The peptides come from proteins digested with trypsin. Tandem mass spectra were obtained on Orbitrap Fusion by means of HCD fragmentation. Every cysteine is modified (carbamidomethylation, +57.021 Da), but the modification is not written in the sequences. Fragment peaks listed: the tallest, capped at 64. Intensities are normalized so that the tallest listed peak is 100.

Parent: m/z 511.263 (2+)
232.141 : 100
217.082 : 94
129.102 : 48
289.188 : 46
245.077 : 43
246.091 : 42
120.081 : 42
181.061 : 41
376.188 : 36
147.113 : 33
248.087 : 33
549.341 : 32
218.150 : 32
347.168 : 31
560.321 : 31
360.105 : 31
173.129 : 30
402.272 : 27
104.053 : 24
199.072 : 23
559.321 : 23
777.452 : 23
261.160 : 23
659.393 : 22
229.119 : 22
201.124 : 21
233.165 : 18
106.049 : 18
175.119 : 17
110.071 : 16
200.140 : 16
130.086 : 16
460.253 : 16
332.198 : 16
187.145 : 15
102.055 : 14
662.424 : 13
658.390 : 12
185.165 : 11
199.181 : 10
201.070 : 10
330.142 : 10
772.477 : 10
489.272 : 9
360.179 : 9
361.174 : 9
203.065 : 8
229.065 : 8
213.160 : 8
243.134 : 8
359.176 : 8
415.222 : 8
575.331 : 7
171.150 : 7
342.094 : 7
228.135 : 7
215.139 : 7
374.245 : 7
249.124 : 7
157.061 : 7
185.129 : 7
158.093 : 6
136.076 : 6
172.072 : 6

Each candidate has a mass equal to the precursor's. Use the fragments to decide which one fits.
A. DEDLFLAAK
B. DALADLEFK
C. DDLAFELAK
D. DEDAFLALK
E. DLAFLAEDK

A, that is, DEDLFLAAK.

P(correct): 0.99
Fragment assignments: 147.113 [y1], 218.150 [y2], 289.188 [y3], 402.272 [y4], 549.341 [y5], 662.424 [y6], 777.452 [y7], 245.077 [b2], 360.105 [b3], 129.102 [y1-H2O], 130.086 [y1-NH3], 200.140 [y2-H2O], 201.124 [y2-NH3], 342.094 [b3-H2O], 217.082 [a2], 332.198 [internal FLA], 374.245 [internal LFL], 376.188 [internal DLF], 489.272 [internal DLFL], 102.055 [E immonium], 120.081 [F immonium]